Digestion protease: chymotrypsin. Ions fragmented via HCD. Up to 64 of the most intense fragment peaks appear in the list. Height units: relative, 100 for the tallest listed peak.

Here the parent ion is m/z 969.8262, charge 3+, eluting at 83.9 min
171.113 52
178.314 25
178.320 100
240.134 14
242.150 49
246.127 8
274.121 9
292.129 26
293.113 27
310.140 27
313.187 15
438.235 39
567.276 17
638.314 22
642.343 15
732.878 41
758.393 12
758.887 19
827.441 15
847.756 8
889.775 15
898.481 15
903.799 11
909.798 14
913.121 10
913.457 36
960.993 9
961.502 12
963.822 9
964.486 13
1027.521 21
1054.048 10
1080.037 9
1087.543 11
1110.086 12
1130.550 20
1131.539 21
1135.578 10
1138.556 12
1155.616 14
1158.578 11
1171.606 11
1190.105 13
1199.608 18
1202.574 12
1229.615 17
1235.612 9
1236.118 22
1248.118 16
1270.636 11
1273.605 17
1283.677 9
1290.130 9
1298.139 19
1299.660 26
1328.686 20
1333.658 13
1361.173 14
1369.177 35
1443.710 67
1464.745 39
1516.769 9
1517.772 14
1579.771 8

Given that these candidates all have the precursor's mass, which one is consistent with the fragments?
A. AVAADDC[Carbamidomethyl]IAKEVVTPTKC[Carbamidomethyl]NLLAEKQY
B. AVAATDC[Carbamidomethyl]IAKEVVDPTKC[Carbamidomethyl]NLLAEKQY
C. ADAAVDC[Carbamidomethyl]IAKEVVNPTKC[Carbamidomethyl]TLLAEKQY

Pick B, AVAATDC[Carbamidomethyl]IAKEVVDPTKC[Carbamidomethyl]NLLAEKQY.

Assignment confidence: 99%
Identified fragments:
171.11,b2
242.15,b3
246.13,C[Carbamidomethyl]I-CO internal
274.12,C[Carbamidomethyl]I internal
292.13,y2-H2O
293.11,y2-NH3
310.14,y2
313.19,b4
438.24,y3
567.28,y4
638.31,y5
732.88,y12 2+
913.12,y24 3+
961.50,y8-NH3
963.82,prec-H2O 3+
1110.09,y19 2+
1130.55,b11
1135.58,b21 2+
1138.56,y9
1190.11,y20 2+
1229.62,b12
1235.61,b23 2+
1236.12,b23 2+ M+1
1298.14,y22 2+
1299.66,b24 2+
1328.69,b13
1333.66,y23 2+
1369.18,y24 2+
1443.71,b14
1464.75,y12
1579.77,y13